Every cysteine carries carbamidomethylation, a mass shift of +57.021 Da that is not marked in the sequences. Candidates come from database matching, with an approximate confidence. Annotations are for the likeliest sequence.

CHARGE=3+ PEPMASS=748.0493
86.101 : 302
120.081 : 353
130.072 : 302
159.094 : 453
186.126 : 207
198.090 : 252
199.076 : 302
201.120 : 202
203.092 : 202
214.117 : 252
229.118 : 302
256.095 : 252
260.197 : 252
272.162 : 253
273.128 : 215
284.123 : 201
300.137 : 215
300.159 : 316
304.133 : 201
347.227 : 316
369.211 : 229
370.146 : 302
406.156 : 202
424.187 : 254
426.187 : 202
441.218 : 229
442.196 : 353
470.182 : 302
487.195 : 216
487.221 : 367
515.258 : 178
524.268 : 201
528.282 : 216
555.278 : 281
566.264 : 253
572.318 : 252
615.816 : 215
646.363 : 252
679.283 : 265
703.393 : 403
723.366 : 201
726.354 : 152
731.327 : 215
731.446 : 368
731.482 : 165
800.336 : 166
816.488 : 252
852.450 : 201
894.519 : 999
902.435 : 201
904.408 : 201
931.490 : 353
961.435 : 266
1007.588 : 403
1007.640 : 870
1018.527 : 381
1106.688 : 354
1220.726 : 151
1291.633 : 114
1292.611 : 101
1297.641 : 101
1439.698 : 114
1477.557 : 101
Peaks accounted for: immonium W at 159.094 | y7 at 703.393 | y10 at 1018.527 | y3 at 347.227 | y2 at 260.197 | y5-NH3 at 572.318 | y8 at 816.488 | b5-H2O at 524.268 | b8 at 852.450 | y12 at 1291.633
Likeliest peptide: EIAIDVPNVSWSDIGGLESIK, 90%
Chemical formula: C100H160N24O34
Precursor error: -11.9 ppm
Matched intensity: 17%
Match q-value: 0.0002
Precursor neutral mass: 2241.126 Da
Order taken from the database: E1-N8, S10-W11, S12-D13, G15-E18, I20-K21

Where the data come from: The sample was prepared from Homo sapiens. Recorded for this sample: strain: 201B7 induced pluripotent stem cell line (passage 32); material: cell lysate tryptic digest. Cleaved with trypsin. Spectra were acquired on TripleTOF 5600.